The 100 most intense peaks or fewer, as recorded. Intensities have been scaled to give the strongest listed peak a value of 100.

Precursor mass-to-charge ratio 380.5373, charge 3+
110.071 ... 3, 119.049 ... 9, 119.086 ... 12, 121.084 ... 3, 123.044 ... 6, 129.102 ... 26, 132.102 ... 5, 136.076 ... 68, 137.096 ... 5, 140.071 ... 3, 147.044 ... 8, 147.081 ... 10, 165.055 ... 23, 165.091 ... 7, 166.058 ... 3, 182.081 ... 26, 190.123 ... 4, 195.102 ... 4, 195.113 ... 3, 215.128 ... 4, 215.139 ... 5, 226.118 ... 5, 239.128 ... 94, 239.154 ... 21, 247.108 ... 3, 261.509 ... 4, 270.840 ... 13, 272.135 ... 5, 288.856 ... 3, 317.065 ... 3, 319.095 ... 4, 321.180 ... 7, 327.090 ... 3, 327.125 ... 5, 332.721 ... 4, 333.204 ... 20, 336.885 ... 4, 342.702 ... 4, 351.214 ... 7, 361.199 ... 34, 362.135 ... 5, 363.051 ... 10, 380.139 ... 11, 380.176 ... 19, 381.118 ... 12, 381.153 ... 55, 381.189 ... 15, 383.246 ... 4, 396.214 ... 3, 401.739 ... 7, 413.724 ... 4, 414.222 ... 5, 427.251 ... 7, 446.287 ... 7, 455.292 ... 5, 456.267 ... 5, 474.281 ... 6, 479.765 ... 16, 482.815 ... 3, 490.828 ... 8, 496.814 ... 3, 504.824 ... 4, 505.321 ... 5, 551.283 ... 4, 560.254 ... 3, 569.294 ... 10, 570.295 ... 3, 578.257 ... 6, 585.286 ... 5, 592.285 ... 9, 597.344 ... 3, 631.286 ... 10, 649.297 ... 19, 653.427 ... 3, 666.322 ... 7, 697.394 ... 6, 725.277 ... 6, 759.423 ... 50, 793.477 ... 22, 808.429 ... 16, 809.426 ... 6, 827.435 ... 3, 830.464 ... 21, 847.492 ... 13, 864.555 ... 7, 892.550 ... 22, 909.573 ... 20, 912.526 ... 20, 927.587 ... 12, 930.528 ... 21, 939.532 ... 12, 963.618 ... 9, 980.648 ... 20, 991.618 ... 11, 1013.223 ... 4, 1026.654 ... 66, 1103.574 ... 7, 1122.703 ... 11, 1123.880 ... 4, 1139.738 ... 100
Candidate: RGFLAREQY
Match probability: 0.99
Calculated mass: 1138.5883 Da
Intensity explained: 19%
Bond coverage: 5 of 8
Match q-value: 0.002
Organism: Homo sapiens
Neutral mass: 1138.590 Da
Residues whose order the peaks leave open: R1-F3, A5-R6
Interpreted peaks:
immonium Y: 136.076
b3: 361.199
y1: 182.081
b7: 830.464
a3: 333.204
y5-17: 649.297
b8^2: 479.765
b6^2: 351.214
y5: 666.322
a4: 446.287
y4-17: 578.257
b4: 474.281
b4-18: 456.267
b6-17^2: 342.702

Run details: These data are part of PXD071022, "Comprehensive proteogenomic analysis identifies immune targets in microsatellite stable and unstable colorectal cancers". Biological source: Homo sapiens. The sample: material: primary tumor tissue (colon); clinical group: colorectal adenocarcinoma; extract: HLA class I peptides (W6/32 immunoprecipitation). Digestion protocol: none (no protease). The instrument was Orbitrap Ascend.